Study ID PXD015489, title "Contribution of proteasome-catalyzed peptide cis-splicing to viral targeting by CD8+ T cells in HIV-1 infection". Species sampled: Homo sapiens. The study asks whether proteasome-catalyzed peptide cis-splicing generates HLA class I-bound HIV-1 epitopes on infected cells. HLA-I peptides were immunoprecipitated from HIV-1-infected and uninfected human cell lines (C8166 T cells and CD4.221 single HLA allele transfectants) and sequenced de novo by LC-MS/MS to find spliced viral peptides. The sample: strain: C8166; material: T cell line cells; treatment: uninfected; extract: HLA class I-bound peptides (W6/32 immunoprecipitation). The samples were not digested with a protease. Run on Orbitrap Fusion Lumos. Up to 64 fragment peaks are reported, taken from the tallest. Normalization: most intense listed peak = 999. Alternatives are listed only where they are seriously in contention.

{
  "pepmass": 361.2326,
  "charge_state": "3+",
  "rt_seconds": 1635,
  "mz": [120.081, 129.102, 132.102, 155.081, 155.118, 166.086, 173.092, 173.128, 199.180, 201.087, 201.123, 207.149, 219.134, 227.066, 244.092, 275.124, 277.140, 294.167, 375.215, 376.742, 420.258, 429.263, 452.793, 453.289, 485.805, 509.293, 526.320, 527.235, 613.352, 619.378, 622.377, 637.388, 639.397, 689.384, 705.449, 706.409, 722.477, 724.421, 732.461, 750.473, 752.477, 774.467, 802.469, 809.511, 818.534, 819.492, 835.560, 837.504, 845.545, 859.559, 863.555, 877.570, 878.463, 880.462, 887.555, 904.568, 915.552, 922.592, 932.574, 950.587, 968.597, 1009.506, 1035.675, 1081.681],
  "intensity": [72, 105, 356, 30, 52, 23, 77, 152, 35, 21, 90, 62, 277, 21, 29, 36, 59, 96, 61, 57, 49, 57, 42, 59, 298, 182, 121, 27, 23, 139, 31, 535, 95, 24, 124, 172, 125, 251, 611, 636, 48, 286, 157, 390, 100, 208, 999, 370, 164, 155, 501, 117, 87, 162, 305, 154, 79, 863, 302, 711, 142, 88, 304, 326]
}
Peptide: HRSKKILSL 99%
Molecular formula: C48H88N16O12
Theoretical neutral mass: 1080.6768 Da
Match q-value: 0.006
Species: Homo sapiens
Observed mass: 1080.676 Da
Residues the ladder does not order: H1-R2, S3-K4
Peak labels:
- y1, 132.102
- y2-H2O, 201.123
- y2, 219.134
- b2-NH3, 277.140
- b2, 294.167
- b4, 509.293
- b5-H2O, 619.378
- b5, 637.388
- a6, 722.477
- b6-H2O, 732.461
- b6, 750.473
- a7, 835.560
- b7-H2O, 845.545
- b7, 863.555
- a8, 922.592
- b8-H2O, 932.574
- b8, 950.587
- prec, 1081.681